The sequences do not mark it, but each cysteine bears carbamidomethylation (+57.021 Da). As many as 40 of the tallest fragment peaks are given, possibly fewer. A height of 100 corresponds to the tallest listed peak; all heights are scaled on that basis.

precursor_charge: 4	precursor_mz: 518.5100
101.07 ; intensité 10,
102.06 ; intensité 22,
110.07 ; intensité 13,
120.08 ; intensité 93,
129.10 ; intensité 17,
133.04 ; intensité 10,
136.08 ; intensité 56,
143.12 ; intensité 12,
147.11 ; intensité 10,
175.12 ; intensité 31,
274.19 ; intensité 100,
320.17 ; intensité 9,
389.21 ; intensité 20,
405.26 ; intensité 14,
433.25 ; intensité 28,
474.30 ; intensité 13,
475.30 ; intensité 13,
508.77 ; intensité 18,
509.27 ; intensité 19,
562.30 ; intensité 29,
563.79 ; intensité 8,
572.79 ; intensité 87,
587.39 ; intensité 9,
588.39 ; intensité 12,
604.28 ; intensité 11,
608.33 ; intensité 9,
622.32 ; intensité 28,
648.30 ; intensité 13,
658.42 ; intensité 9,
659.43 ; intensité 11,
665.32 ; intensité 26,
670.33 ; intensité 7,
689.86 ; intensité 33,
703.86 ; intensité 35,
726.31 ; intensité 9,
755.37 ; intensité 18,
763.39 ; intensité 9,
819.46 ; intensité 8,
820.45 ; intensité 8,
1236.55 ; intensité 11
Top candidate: RYIEPVDRDVYFEDVR
Confidence: 0.99
PTMs: none; Precursor mass error: -3.0 ppm; Explained intensity: 69%; Bonds covered: 9 of 15; Protein's organism: Homo sapiens; Neutral mass: 2070.011 Da
Labelled peaks:
101.07 ; intensité 10 n/a,
102.06 ; intensité 22 E immonium,
110.07 ; intensité 13 n/a,
120.08 ; intensité 93 F immonium,
129.10 ; intensité 17 n/a,
133.04 ; intensité 10 n/a,
136.08 ; intensité 56 Y immonium,
143.12 ; intensité 12 n/a,
147.11 ; intensité 10 n/a,
175.12 ; intensité 31 y1,
274.19 ; intensité 100 y2,
320.17 ; intensité 9 b2,
389.21 ; intensité 20 y3,
405.26 ; intensité 14 a3,
433.25 ; intensité 28 b3,
474.30 ; intensité 13 n/a,
475.30 ; intensité 13 n/a,
508.77 ; intensité 18 n/a,
509.27 ; intensité 19 n/a,
562.30 ; intensité 29 b4,
563.79 ; intensité 8 b9-H2O^2,
572.79 ; intensité 87 b9^2,
587.39 ; intensité 9 n/a,
588.39 ; intensité 12 n/a,
604.28 ; intensité 11 n/a,
608.33 ; intensité 9 n/a,
622.32 ; intensité 28 b10^2,
648.30 ; intensité 13 y5-NH3,
658.42 ; intensité 9 n/a,
659.43 ; intensité 11 n/a,
665.32 ; intensité 26 y5,
670.33 ; intensité 7 n/a,
689.86 ; intensité 33 n/a,
703.86 ; intensité 35 b11^2,
726.31 ; intensité 9 n/a,
755.37 ; intensité 18 y12^2,
763.39 ; intensité 9 n/a,
819.46 ; intensité 8 n/a,
820.45 ; intensité 8 n/a,
1236.55 ; intensité 11 n/a

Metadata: organism=Homo sapiens. Conditions of this sample: strain: HEK293; material: cells; extract: total proteome; method: SILAC labelling; fraction: 01. Cleaved with trypsin. Fragmentation = HCD.